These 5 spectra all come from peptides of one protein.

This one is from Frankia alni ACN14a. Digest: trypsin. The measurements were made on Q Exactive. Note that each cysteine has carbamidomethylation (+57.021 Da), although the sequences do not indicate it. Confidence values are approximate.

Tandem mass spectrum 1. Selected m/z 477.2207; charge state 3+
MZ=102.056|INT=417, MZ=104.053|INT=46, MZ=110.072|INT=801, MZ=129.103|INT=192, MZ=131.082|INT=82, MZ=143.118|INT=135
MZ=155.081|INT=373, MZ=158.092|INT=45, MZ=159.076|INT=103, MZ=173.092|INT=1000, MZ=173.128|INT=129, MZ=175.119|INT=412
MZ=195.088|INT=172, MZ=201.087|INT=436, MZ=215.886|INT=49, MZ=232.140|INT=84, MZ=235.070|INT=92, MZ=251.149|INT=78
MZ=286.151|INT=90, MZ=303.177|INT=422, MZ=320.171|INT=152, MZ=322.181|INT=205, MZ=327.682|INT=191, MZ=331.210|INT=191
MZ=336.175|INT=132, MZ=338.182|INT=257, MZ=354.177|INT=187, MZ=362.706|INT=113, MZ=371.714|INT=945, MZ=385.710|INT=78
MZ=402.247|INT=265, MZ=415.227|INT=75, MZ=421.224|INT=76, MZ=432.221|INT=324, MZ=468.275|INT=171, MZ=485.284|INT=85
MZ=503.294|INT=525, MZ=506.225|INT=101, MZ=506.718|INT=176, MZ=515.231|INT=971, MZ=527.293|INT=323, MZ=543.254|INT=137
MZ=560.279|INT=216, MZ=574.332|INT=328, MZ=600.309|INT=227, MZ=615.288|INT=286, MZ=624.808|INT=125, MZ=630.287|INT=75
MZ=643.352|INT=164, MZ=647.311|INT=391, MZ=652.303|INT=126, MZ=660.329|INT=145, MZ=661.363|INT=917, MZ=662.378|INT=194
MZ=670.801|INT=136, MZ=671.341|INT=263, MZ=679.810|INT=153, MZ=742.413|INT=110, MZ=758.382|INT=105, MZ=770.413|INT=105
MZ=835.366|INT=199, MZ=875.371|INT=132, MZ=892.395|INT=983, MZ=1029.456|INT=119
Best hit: AESLHGGMSQEQR
ID confidence: 0.99
Other possibilities: n/a
Assignments:
MZ=102.056|INT=417 "imm(E)", MZ=104.053|INT=46 "imm(M)", MZ=110.072|INT=801 "imm(H)", MZ=129.103|INT=192 "?", MZ=131.082|INT=82 "?", MZ=143.118|INT=135 "?"
MZ=155.081|INT=373 "?", MZ=158.092|INT=45 "y(1)-NH3", MZ=159.076|INT=103 "?", MZ=173.092|INT=1000 "a(2)", MZ=173.128|INT=129 "?", MZ=175.119|INT=412 "y(1)"
MZ=195.088|INT=172 "HG internal", MZ=201.087|INT=436 "b(2)", MZ=215.886|INT=49 "?", MZ=232.140|INT=84 "?", MZ=235.070|INT=92 "?", MZ=251.149|INT=78 "LH internal"
MZ=286.151|INT=90 "y(2)-NH3", MZ=303.177|INT=422 "y(2)", MZ=320.171|INT=152 "SLH-H2O internal", MZ=322.181|INT=205 "?", MZ=327.682|INT=191 "?", MZ=331.210|INT=191 "?"
MZ=336.175|INT=132 "?", MZ=338.182|INT=257 "SLH internal", MZ=354.177|INT=187 "?", MZ=362.706|INT=113 "?", MZ=371.714|INT=945 "?", MZ=385.710|INT=78 "?"
MZ=402.247|INT=265 "?", MZ=415.227|INT=75 "?", MZ=421.224|INT=76 "?", MZ=432.221|INT=324 "y(3)", MZ=468.275|INT=171 "?", MZ=485.284|INT=85 "?"
MZ=503.294|INT=525 "?", MZ=506.225|INT=101 "y(9)-H2O(2+)", MZ=506.718|INT=176 "y(9)-NH3(2+)", MZ=515.231|INT=971 "y(9)(2+)", MZ=527.293|INT=323 "?", MZ=543.254|INT=137 "y(4)-NH3"
MZ=560.279|INT=216 "y(4)", MZ=574.332|INT=328 "?", MZ=600.309|INT=227 "?", MZ=615.288|INT=286 "y(11)(2+)", MZ=624.808|INT=125 "?", MZ=630.287|INT=75 "y(5)-NH3"
MZ=643.352|INT=164 "?", MZ=647.311|INT=391 "y(5)", MZ=652.303|INT=126 "b(7)", MZ=660.329|INT=145 "?", MZ=661.363|INT=917 "?", MZ=662.378|INT=194 "?"
MZ=670.801|INT=136 "y(12)-H2O(2+)", MZ=671.341|INT=263 "?", MZ=679.810|INT=153 "y(12)(2+)", MZ=742.413|INT=110 "?", MZ=758.382|INT=105 "?", MZ=770.413|INT=105 "?"
MZ=835.366|INT=199 "y(7)", MZ=875.371|INT=132 "y(8)-NH3", MZ=892.395|INT=983 "y(8)", MZ=1029.456|INT=119 "y(9)"

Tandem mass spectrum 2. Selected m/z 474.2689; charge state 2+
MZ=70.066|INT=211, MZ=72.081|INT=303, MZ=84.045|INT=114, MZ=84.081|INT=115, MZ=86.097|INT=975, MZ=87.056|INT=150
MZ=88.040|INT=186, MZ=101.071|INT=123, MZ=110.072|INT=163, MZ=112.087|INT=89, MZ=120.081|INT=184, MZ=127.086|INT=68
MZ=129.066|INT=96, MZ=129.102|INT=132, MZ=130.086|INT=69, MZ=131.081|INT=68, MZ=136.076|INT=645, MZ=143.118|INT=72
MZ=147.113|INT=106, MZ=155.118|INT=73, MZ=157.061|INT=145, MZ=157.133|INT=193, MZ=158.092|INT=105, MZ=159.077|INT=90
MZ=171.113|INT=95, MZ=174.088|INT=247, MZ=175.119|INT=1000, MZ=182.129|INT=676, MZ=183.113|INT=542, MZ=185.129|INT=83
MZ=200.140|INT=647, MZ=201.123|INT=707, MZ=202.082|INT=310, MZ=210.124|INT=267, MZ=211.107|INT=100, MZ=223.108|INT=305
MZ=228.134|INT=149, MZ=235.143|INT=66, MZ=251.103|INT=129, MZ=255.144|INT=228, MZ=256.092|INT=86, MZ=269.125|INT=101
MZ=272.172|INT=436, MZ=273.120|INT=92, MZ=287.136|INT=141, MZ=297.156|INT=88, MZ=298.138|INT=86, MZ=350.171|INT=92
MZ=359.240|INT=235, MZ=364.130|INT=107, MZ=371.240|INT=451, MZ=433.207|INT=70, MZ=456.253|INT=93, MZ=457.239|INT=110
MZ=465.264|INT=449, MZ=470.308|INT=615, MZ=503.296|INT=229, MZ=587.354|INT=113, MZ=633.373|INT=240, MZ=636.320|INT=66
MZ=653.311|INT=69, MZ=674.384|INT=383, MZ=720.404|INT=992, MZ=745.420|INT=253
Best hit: QVSYVVPR
ID confidence: 0.99
Other possibilities: n/a
Assignments:
MZ=70.066|INT=211 "imm(P)", MZ=72.081|INT=303 "imm(V)", MZ=84.045|INT=114 "imm(Q-NH3)", MZ=84.081|INT=115 "?", MZ=86.097|INT=975 "?", MZ=87.056|INT=150 "?"
MZ=88.040|INT=186 "?", MZ=101.071|INT=123 "a(1)", MZ=110.072|INT=163 "?", MZ=112.087|INT=89 "imm(R-NH3)", MZ=120.081|INT=184 "?", MZ=127.086|INT=68 "?"
MZ=129.066|INT=96 "?", MZ=129.102|INT=132 "?", MZ=130.086|INT=69 "?", MZ=131.081|INT=68 "?", MZ=136.076|INT=645 "imm(Y)", MZ=143.118|INT=72 "?"
MZ=147.113|INT=106 "?", MZ=155.118|INT=73 "?", MZ=157.061|INT=145 "?", MZ=157.133|INT=193 "?", MZ=158.092|INT=105 "y(1)-NH3", MZ=159.077|INT=90 "?"
MZ=171.113|INT=95 "?", MZ=174.088|INT=247 "?", MZ=175.119|INT=1000 "y(1)", MZ=182.129|INT=676 "?", MZ=183.113|INT=542 "?", MZ=185.129|INT=83 "?"
MZ=200.140|INT=647 "a(2)", MZ=201.123|INT=707 "?", MZ=202.082|INT=310 "?", MZ=210.124|INT=267 "b(2)-H2O", MZ=211.107|INT=100 "b(2)-NH3", MZ=223.108|INT=305 "SY-CO internal"
MZ=228.134|INT=149 "b(2)", MZ=235.143|INT=66 "?", MZ=251.103|INT=129 "SY internal", MZ=255.144|INT=228 "y(2)-NH3", MZ=256.092|INT=86 "?", MZ=269.125|INT=101 "?"
MZ=272.172|INT=436 "y(2)", MZ=273.120|INT=92 "?", MZ=287.136|INT=141 "?", MZ=297.156|INT=88 "b(3)-H2O", MZ=298.138|INT=86 "b(3)-NH3", MZ=350.171|INT=92 "VSY internal"
MZ=359.240|INT=235 "?", MZ=364.130|INT=107 "?", MZ=371.240|INT=451 "y(3)", MZ=433.207|INT=70 "?", MZ=456.253|INT=93 "?", MZ=457.239|INT=110 "?"
MZ=465.264|INT=449 "precursor-H2O(2+)", MZ=470.308|INT=615 "y(4)", MZ=503.296|INT=229 "?", MZ=587.354|INT=113 "?", MZ=633.373|INT=240 "y(5)", MZ=636.320|INT=66 "?"
MZ=653.311|INT=69 "?", MZ=674.384|INT=383 "?", MZ=720.404|INT=992 "y(6)", MZ=745.420|INT=253 "?"

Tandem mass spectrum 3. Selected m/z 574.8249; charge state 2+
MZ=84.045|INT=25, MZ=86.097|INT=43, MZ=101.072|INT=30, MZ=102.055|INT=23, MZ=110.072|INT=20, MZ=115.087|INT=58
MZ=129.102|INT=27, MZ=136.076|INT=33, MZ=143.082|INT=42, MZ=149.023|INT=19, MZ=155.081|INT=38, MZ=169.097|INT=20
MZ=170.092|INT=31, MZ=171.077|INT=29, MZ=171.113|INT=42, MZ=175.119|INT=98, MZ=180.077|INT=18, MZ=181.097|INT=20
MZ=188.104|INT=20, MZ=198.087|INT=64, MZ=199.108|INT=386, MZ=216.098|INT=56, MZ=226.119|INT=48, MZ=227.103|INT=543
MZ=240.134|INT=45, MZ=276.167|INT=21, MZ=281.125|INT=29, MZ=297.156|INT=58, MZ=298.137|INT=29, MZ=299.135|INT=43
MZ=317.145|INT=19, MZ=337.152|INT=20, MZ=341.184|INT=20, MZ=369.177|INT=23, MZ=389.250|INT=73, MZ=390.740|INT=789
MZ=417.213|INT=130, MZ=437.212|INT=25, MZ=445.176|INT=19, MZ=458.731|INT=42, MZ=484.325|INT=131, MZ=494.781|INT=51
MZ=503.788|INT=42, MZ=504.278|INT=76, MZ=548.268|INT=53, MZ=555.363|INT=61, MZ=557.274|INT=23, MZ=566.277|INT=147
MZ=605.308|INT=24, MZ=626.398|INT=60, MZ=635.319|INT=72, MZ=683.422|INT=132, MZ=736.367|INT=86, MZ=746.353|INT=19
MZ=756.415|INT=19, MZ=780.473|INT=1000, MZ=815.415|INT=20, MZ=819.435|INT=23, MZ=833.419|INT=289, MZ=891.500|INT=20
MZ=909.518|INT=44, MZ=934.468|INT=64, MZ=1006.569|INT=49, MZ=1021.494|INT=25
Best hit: AAPEPGAAPLVR
ID confidence: 0.99
Other possibilities: n/a
Assignments:
MZ=84.045|INT=25 "imm(E-H2O)", MZ=86.097|INT=43 "imm(L/I)", MZ=101.072|INT=30 "?", MZ=102.055|INT=23 "imm(E)", MZ=110.072|INT=20 "?", MZ=115.087|INT=58 "a(2)"
MZ=129.102|INT=27 "?", MZ=136.076|INT=33 "?", MZ=143.082|INT=42 "b(2)", MZ=149.023|INT=19 "?", MZ=155.081|INT=38 "PG internal", MZ=169.097|INT=20 "AP internal"
MZ=170.092|INT=31 "?", MZ=171.077|INT=29 "?", MZ=171.113|INT=42 "?", MZ=175.119|INT=98 "y(1)", MZ=180.077|INT=18 "?", MZ=181.097|INT=20 "?"
MZ=188.104|INT=20 "?", MZ=198.087|INT=64 "?", MZ=199.108|INT=386 "PE-CO internal", MZ=216.098|INT=56 "?", MZ=226.119|INT=48 "PGA internal", MZ=227.103|INT=543 "PE internal"
MZ=240.134|INT=45 "b(3)", MZ=276.167|INT=21 "?", MZ=281.125|INT=29 "?", MZ=297.156|INT=58 "PGAA internal", MZ=298.137|INT=29 "APE internal", MZ=299.135|INT=43 "?"
MZ=317.145|INT=19 "?", MZ=337.152|INT=20 "?", MZ=341.184|INT=20 "a(4)", MZ=369.177|INT=23 "b(4)", MZ=389.250|INT=73 "?", MZ=390.740|INT=789 "y(8)(2+)"
MZ=417.213|INT=130 "?", MZ=437.212|INT=25 "?", MZ=445.176|INT=19 "?", MZ=458.731|INT=42 "?", MZ=484.325|INT=131 "y(4)", MZ=494.781|INT=51 "y(10)-H2O(2+)"
MZ=503.788|INT=42 "y(10)(2+)", MZ=504.278|INT=76 "?", MZ=548.268|INT=53 "?", MZ=555.363|INT=61 "y(5)", MZ=557.274|INT=23 "?", MZ=566.277|INT=147 "?"
MZ=605.308|INT=24 "?", MZ=626.398|INT=60 "y(6)", MZ=635.319|INT=72 "?", MZ=683.422|INT=132 "y(7)", MZ=736.367|INT=86 "?", MZ=746.353|INT=19 "?"
MZ=756.415|INT=19 "?", MZ=780.473|INT=1000 "y(8)", MZ=815.415|INT=20 "?", MZ=819.435|INT=23 "?", MZ=833.419|INT=289 "?", MZ=891.500|INT=20 "y(9)-H2O"
MZ=909.518|INT=44 "y(9)", MZ=934.468|INT=64 "?", MZ=1006.569|INT=49 "y(10)", MZ=1021.494|INT=25 "?"
Probably co-isolated: QSTPTMDLTR [z=2] - b(2) 216.098, y(2) 276.167, b(3) 317.145, y(3) 389.250, y(4) 504.278, y(5) 635.319, y(6) 736.367, y(7) 833.419, y(8) 934.468, y(9) 1021.494

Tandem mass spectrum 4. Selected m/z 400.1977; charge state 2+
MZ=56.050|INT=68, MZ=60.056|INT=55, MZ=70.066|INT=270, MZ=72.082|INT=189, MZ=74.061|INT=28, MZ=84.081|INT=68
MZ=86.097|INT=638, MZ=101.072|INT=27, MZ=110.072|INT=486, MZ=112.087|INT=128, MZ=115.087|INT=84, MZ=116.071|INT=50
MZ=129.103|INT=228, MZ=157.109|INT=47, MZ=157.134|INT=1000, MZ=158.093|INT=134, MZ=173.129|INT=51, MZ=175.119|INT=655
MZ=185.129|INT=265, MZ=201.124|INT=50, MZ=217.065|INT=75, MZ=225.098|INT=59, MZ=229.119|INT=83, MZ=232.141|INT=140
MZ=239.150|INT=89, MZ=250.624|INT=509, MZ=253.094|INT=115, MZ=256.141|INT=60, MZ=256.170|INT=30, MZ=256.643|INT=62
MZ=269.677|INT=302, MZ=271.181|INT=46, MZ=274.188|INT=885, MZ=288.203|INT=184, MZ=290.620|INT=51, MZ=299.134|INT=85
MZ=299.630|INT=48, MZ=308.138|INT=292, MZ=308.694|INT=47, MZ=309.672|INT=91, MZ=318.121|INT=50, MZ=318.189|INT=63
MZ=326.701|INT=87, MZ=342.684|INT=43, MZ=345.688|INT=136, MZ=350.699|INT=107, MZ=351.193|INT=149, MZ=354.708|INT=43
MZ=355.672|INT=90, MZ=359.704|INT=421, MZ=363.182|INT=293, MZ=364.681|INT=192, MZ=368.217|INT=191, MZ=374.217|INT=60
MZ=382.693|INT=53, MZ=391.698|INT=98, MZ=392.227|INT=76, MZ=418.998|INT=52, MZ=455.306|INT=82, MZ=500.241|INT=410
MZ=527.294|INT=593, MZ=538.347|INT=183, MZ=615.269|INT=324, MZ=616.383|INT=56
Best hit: ALDHMGR
ID confidence: 0.99
Other possibilities: n/a
Assignments:
MZ=56.050|INT=68 "?", MZ=60.056|INT=55 "?", MZ=70.066|INT=270 "?", MZ=72.082|INT=189 "?", MZ=74.061|INT=28 "?", MZ=84.081|INT=68 "?"
MZ=86.097|INT=638 "imm(L/I)", MZ=101.072|INT=27 "?", MZ=110.072|INT=486 "imm(H)", MZ=112.087|INT=128 "imm(R-NH3)", MZ=115.087|INT=84 "?", MZ=116.071|INT=50 "?"
MZ=129.103|INT=228 "?", MZ=157.109|INT=47 "y(1)-H2O", MZ=157.134|INT=1000 "a(2)", MZ=158.093|INT=134 "y(1)-NH3", MZ=173.129|INT=51 "?", MZ=175.119|INT=655 "y(1)"
MZ=185.129|INT=265 "b(2)", MZ=201.124|INT=50 "LD-CO internal", MZ=217.065|INT=75 "?", MZ=225.098|INT=59 "DH-CO internal", MZ=229.119|INT=83 "LD internal", MZ=232.141|INT=140 "y(2)"
MZ=239.150|INT=89 "?", MZ=250.624|INT=509 "y(4)(2+)", MZ=253.094|INT=115 "DH internal", MZ=256.141|INT=60 "?", MZ=256.170|INT=30 "?", MZ=256.643|INT=62 "?"
MZ=269.677|INT=302 "?", MZ=271.181|INT=46 "?", MZ=274.188|INT=885 "?", MZ=288.203|INT=184 "?", MZ=290.620|INT=51 "?", MZ=299.134|INT=85 "y(5)-H2O(2+)"
MZ=299.630|INT=48 "?", MZ=308.138|INT=292 "y(5)(2+)", MZ=308.694|INT=47 "?", MZ=309.672|INT=91 "?", MZ=318.121|INT=50 "?", MZ=318.189|INT=63 "?"
MZ=326.701|INT=87 "?", MZ=342.684|INT=43 "?", MZ=345.688|INT=136 "?", MZ=350.699|INT=107 "?", MZ=351.193|INT=149 "?", MZ=354.708|INT=43 "?"
MZ=355.672|INT=90 "y(6)-H2O(2+)", MZ=359.704|INT=421 "?", MZ=363.182|INT=293 "y(3)", MZ=364.681|INT=192 "y(6)(2+)", MZ=368.217|INT=191 "?", MZ=374.217|INT=60 "?"
MZ=382.693|INT=53 "?", MZ=391.698|INT=98 "?", MZ=392.227|INT=76 "?", MZ=418.998|INT=52 "?", MZ=455.306|INT=82 "?", MZ=500.241|INT=410 "y(4)"
MZ=527.294|INT=593 "?", MZ=538.347|INT=183 "?", MZ=615.269|INT=324 "y(5)", MZ=616.383|INT=56 "?"

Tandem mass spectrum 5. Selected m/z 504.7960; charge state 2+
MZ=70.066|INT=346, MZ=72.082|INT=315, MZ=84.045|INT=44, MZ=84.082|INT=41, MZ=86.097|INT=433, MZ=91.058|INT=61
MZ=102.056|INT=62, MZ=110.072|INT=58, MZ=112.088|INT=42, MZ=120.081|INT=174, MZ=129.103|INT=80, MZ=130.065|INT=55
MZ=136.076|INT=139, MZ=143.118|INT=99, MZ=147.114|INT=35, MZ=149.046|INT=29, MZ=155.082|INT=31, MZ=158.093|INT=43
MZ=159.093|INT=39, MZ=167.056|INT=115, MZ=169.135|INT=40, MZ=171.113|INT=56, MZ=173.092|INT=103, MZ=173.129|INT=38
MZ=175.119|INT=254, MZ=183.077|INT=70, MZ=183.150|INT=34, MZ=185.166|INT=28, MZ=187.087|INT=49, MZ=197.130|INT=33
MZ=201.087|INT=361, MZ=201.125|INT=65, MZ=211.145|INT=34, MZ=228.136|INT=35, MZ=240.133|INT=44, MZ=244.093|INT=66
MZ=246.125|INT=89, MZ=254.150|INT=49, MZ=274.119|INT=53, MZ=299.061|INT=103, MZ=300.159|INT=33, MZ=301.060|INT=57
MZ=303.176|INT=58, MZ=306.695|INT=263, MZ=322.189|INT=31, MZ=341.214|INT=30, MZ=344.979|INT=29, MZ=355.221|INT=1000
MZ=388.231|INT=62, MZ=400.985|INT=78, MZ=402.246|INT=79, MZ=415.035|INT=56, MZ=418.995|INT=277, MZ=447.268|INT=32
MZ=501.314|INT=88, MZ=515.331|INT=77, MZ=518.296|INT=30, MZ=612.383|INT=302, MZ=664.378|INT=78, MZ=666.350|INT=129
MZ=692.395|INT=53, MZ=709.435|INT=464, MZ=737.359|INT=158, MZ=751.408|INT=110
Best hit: EAVPPLVAGR
ID confidence: 0.99
Other possibilities: n/a
Assignments:
MZ=70.066|INT=346 "imm(P)", MZ=72.082|INT=315 "imm(V)", MZ=84.045|INT=44 "imm(E-H2O)", MZ=84.082|INT=41 "?", MZ=86.097|INT=433 "imm(L/I)", MZ=91.058|INT=61 "?"
MZ=102.056|INT=62 "a(1)", MZ=110.072|INT=58 "?", MZ=112.088|INT=42 "imm(R-NH3)", MZ=120.081|INT=174 "?", MZ=129.103|INT=80 "?", MZ=130.065|INT=55 "?"
MZ=136.076|INT=139 "?", MZ=143.118|INT=99 "AV-CO internal", MZ=147.114|INT=35 "?", MZ=149.046|INT=29 "?", MZ=155.082|INT=31 "?", MZ=158.093|INT=43 "y(1)-NH3"
MZ=159.093|INT=39 "?", MZ=167.056|INT=115 "?", MZ=169.135|INT=40 "VP-CO internal", MZ=171.113|INT=56 "AV internal", MZ=173.092|INT=103 "a(2)", MZ=173.129|INT=38 "?"
MZ=175.119|INT=254 "y(1)", MZ=183.077|INT=70 "b(2)-H2O", MZ=183.150|INT=34 "PL-CO internal", MZ=185.166|INT=28 "?", MZ=187.087|INT=49 "?", MZ=197.130|INT=33 "VP internal"
MZ=201.087|INT=361 "b(2)", MZ=201.125|INT=65 "?", MZ=211.145|INT=34 "PL internal", MZ=228.136|INT=35 "VAG internal", MZ=240.133|INT=44 "?", MZ=244.093|INT=66 "?"
MZ=246.125|INT=89 "?", MZ=254.150|INT=49 "?", MZ=274.119|INT=53 "?", MZ=299.061|INT=103 "?", MZ=300.159|INT=33 "b(3)", MZ=301.060|INT=57 "?"
MZ=303.176|INT=58 "y(3)", MZ=306.695|INT=263 "y(6)(2+)", MZ=322.189|INT=31 "?", MZ=341.214|INT=30 "?", MZ=344.979|INT=29 "?", MZ=355.221|INT=1000 "y(7)(2+)"
MZ=388.231|INT=62 "?", MZ=400.985|INT=78 "?", MZ=402.246|INT=79 "y(4)", MZ=415.035|INT=56 "?", MZ=418.995|INT=277 "?", MZ=447.268|INT=32 "?"
MZ=501.314|INT=88 "?", MZ=515.331|INT=77 "y(5)", MZ=518.296|INT=30 "?", MZ=612.383|INT=302 "y(6)", MZ=664.378|INT=78 "?", MZ=666.350|INT=129 "?"
MZ=692.395|INT=53 "?", MZ=709.435|INT=464 "y(7)", MZ=737.359|INT=158 "?", MZ=751.408|INT=110 "?"
Probably co-isolated: GSLSYLAAAR [z=2] - y(4) 388.231, y(5) 501.314, y(6) 664.378, y(7) 751.408

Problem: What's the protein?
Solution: RNA helicase (deaD, Q0RTL3).

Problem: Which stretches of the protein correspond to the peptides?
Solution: EAVPPLVAGR (86-95), ALDHMGR (189-195), AAPEPGAAPLVR (266-277), QVSYVVPR (278-285), AESLHGGMSQEQR (328-340).

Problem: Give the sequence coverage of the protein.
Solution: The peptides cover 50 of the 608 residues, i.e. 8%.